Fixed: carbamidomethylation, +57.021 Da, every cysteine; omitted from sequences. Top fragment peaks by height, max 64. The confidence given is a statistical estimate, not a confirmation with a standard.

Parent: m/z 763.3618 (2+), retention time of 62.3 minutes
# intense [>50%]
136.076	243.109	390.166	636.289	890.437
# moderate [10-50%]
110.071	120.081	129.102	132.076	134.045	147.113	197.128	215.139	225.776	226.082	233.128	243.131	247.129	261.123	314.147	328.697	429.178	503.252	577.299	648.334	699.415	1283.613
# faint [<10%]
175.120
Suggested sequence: NQADKLGYPYELD (0.99)
Error: -0.4 ppm | Share of listed intensity explained: 72% | Bonds covered: 6 of 12 | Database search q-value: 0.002 | Termini: one end was not made by the enzyme | Order not shown by the fragments: N1-Q2, K5-Y8, P9-E11
Ions assigned:
internal PYE 390.17
Y immonium 136.08
b2 243.11
b8 890.44
y5 636.29
internal YP 261.12
y1 134.05
internal PYEL 503.25
internal YP-CO 233.13
b2-NH3 226.08
y2 247.13
y11 1283.61
b4 429.18
b3 314.15

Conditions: Sample organism: Solanum lycopersicum. Sample details: strain: Micro-Tom; material: stamens from 10 mm floral buds. For digestion, trypsin was used. For these measurements the instrument was Q Exactive.